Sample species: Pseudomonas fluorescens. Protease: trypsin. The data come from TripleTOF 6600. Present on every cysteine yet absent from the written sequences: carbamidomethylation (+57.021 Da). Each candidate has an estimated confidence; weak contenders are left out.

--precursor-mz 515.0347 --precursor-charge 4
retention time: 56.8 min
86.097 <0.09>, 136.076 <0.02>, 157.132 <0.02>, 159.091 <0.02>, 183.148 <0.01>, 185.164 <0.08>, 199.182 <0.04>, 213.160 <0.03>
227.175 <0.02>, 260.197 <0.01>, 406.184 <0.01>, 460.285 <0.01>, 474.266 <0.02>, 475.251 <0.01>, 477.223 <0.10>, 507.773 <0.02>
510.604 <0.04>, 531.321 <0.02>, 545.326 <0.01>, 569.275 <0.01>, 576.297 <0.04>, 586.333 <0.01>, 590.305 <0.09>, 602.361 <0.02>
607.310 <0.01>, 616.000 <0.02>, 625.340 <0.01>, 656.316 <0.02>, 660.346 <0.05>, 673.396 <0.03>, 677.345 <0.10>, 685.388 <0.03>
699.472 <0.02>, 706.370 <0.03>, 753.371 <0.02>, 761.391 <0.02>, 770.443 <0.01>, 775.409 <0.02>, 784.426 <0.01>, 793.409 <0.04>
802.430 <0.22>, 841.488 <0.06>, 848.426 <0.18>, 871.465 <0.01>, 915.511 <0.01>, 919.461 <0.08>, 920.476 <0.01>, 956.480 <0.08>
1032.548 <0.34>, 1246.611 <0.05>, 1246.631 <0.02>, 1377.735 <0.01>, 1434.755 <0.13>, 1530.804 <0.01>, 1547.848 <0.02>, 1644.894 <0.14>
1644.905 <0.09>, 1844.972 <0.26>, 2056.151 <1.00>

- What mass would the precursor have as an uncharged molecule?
  First m/z − 1.00728, then × 4: 2056.110 Da.

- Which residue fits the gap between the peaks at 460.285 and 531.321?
  The spacing comes out at 71.036. That corresponds to alanine (A), residue mass 71.037.

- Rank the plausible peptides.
  VIAEPLGGAHRDPAAAAATIR 0.99

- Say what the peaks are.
  460.29: y4 | 531.32: y5 | 602.36: y6 | 673.40: y7 | 841.49: y9 | 625.34: y12++ | 1377.74: y14 | 1434.76: y15 | 1547.85: y16 | 1644.89: y17 | 1844.97: y19 | 213.16: b2 | 1530.80: y16-NH3 | 185.16: a2 | 86.10: immonium L/I

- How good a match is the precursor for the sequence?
  With a calculated m/z of 515.0367, the error comes to -3.9 ppm.